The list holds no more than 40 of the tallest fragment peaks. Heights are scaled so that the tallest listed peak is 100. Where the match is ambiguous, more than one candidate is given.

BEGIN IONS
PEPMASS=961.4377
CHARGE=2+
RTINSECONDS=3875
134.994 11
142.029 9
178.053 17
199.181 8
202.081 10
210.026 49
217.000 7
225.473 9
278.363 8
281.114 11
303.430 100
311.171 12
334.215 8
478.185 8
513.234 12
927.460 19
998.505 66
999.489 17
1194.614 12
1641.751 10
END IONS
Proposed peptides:
1) LIGYHDLDAPVNSDMFD (fairly high)
Monoisotopic mass: 1920.8564 Da; Precursor error: +2.3 ppm; Intensity explained: 37%; Bonds covered: 4 of 16; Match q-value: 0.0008; From protein: Serrate RNA effector molecule homolog (Ars2, B4LIK8); Location: 947-963; Neutral mass: 1920.861 Da
Fragment matches: 281.114 y2; 927.460 b8; 998.505 b9; 1194.614 b11; 1641.751 b15; 199.181 a2; 311.171 int(PVN); 513.234 int(PVNSD)

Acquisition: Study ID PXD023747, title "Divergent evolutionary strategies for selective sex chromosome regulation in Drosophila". Origin (species): Drosophila virilis. enzyme=trypsin. The measurements used Q Exactive HF as the mass spectrometer and HCD for fragmentation.